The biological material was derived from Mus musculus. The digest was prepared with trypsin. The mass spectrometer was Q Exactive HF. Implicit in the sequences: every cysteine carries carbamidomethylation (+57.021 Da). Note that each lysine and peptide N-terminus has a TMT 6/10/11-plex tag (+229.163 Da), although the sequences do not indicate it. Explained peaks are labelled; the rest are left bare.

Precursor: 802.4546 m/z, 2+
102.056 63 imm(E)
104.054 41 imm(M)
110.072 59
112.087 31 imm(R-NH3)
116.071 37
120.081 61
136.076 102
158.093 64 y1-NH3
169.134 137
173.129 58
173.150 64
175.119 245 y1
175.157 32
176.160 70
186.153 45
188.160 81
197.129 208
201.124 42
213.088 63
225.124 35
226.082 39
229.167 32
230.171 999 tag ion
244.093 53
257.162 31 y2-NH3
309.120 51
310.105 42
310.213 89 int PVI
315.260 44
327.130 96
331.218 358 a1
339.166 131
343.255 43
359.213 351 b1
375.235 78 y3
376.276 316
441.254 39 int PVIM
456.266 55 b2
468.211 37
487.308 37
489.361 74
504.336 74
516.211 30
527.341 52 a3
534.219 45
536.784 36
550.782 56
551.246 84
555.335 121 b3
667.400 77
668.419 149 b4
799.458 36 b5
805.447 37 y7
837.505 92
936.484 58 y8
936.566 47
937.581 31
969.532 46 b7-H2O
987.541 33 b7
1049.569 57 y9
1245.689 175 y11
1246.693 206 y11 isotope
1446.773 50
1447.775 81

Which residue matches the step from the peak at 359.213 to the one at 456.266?
They sit 97.053 apart, and that matches proline (P) (residue mass 97.053).

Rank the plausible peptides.
EPVIMSTLETVR (0.99)

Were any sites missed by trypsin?
Zero missed sites.